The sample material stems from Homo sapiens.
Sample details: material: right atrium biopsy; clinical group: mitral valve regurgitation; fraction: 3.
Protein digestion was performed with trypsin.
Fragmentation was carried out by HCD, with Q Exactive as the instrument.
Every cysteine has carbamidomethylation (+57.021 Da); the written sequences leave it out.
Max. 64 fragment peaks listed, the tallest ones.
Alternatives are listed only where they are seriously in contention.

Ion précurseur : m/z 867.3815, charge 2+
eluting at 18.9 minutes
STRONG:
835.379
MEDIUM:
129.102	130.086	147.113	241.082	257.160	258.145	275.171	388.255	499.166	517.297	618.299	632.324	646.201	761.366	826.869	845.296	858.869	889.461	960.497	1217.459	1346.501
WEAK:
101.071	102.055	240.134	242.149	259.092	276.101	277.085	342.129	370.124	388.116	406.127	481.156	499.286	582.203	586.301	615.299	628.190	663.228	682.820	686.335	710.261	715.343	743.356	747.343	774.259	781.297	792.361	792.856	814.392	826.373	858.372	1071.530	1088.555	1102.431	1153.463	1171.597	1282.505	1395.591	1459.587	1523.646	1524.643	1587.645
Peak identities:
147.11	y1 +K
275.17	y2 +Q
388.26	y3 +L
517.30	y4 +E
632.32	y5 +D
761.37	y6 +E
889.46	y7 +K
960.50	y8 +A
1088.56	y9 +Q
618.30	y10(2+) +M(+15.99)
682.82	y11(2+) +E
747.34	y12(2+) +E
241.08	b2 +(-17.03)-QE
370.12	b3 +E
499.17	b4 +E
646.20	b5 +M(+15.99)
774.26	b6 +Q
845.30	b7 +A
1102.43	b9 +KE
1217.46	b10 +D
1346.50	b11 +E
1459.59	b12 +L
1587.65	b13 +Q
129.10	y1-H2O
130.09	y1-NH3
257.16	y2-H2O
258.15	y2-NH3
499.29	y4-H2O
615.30	y5-NH3
743.36	y6-H2O
1071.53	y9-NH3
1171.60	y10-CH4SO
586.30	y10-CH4SO(2+)
715.34	y12-CH4SO(2+)
481.16	b4-H2O
582.20	b5-CH4SO
628.19	b5-H2O
710.26	b6-CH4SO
781.30	b7-CH4SO
1153.46	b10-CH4SO
1282.51	b11-CH4SO
1395.59	b12-CH4SO
1523.65	b13-CH4SO
342.13	a3
835.38	precursor-CH4SO(2+)
858.37	precursor-H2O(2+)
858.87	precursor-NH3(2+)
242.15	LQ internal
259.09	EE internal
276.10	M(+15.99)Q internal
277.09	EM(+15.99) internal
388.12	EEM(+15.99)-H2O internal
406.13	EEM(+15.99) internal
101.07	immonium Q
102.06	immonium E
1524.64	b13-CH4SO iso1
Leading candidate: (-17.03)-QEEEM(+15.99)QAKEDELQK, probability 0.99
Modified residues: cyclisation to pyroglutamate on the N-terminus and oxidation on M5; Chemical formula: C70H112N18O31S; Matched intensity: 92%; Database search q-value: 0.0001; Protein's organism: Homo sapiens; Observed mass: 1732.748 Da; Residues whose order the peaks leave open: Q1-E2